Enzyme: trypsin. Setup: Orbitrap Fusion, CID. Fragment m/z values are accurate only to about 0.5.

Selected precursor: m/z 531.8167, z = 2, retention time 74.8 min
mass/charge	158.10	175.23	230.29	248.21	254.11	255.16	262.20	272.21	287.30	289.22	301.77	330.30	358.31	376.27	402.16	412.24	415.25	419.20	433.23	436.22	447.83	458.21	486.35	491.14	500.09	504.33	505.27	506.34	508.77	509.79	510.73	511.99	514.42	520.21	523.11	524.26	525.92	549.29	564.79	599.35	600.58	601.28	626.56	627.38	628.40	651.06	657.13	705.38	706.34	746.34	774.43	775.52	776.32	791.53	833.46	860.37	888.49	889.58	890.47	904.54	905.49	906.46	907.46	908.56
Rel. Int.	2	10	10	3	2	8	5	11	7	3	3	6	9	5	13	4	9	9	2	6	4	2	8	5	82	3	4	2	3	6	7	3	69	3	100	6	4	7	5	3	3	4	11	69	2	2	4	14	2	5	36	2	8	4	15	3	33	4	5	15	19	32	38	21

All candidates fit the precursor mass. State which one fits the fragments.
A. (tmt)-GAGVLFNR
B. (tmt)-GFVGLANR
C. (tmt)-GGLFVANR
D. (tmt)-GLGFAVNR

Result: A, (tmt)-GAGVLFNR.

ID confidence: 99%
Assigned peaks: y1-NH3 = 158.10 | y1 = 175.23 | y2-NH3 = 272.21 | b1 = 287.30 | y2 = 289.22 | a2 = 330.30 | b2 = 358.31 | b3 = 415.25 | y3-NH3 = 419.20 | y3 = 436.22 | b4 = 514.42 | prec-H2O++ = 523.11 | y4 = 549.29 | b5 = 627.38 | b5 13C = 628.40 | y6 = 705.38 | y6 13C = 706.34 | b6 = 774.43 | b6 13C = 775.52 | y7 = 776.32 | b7 = 888.49 | b7 13C = 889.58